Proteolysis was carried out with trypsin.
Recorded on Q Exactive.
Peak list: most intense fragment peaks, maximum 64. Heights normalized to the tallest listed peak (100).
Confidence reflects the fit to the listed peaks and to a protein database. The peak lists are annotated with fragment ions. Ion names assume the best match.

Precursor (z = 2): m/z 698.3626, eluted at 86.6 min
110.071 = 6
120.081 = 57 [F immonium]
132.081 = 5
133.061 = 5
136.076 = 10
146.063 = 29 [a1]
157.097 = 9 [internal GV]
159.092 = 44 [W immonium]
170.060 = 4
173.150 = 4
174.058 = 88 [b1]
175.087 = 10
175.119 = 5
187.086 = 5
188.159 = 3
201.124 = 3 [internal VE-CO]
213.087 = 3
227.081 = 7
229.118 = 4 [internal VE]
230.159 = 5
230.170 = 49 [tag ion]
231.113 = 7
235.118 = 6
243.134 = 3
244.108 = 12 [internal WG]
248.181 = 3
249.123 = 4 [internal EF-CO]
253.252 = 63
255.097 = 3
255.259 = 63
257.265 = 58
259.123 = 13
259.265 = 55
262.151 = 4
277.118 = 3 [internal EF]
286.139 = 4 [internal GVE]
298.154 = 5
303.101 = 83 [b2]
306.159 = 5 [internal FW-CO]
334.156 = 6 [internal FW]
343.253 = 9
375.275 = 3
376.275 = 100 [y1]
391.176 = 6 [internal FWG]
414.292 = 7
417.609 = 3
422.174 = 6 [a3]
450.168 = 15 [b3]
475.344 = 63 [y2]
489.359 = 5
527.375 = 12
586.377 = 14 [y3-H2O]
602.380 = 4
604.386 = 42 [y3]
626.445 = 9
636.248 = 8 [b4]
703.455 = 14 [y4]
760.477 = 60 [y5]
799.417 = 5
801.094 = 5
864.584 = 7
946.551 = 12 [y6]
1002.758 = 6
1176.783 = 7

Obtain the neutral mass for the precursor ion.
1394.711 Da, from (m/z − 1.00728) × 2.

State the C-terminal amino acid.
Lysine, i.e. K.

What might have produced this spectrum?
1. (+42.01)-MEFWGVEVK(+229.16) (0.99)